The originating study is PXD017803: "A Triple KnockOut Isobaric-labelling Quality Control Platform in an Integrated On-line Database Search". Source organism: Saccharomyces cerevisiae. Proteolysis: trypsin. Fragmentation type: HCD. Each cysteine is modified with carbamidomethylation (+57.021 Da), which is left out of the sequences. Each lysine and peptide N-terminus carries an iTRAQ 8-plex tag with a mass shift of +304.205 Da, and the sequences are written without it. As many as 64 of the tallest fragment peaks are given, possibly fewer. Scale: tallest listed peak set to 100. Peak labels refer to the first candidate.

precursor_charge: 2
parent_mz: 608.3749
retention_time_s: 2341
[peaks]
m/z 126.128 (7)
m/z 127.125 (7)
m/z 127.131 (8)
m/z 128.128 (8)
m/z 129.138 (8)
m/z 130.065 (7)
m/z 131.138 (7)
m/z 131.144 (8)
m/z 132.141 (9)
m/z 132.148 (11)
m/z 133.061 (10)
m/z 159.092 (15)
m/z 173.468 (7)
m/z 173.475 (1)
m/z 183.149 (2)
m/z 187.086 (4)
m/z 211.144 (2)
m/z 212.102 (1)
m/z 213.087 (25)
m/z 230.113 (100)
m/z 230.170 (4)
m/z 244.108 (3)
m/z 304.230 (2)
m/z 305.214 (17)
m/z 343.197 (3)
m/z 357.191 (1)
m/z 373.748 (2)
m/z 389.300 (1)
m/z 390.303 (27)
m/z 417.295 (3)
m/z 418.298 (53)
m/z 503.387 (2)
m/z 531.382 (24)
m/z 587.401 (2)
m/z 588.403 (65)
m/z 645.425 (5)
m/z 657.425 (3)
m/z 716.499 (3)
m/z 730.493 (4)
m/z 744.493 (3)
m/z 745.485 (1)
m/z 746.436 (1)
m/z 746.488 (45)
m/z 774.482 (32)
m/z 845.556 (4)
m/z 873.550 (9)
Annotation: [(133.061, "y1"), (159.092, "imm. W"), (183.149, "internal LP-CO"), (211.144, "internal LP"), (212.102, "y2-H2O"), (213.087, "y2-NH3"), (230.113, "y2"), (244.108, "internal GW"), (305.214, "whole tag"), (343.197, "y3"), (357.191, "internal LGW"), (390.303, "a1"), (418.298, "b1"), (503.387, "a2"), (531.382, "b2"), (588.403, "b3"), (746.488, "a4"), (774.482, "b4"), (845.556, "a5"), (873.550, "b5")]
Interpretation: ILGWVLPN
Certainty: firm
Lower-ranked matches: none in contention
Modified residues: only the fixed ones
Calculated monoisotopic mass: 1214.7330 Da
Error: +1.8 ppm
Share of listed intensity explained: 78%
Bonds covered: 7 of 7
Observed mass: 1214.735 Da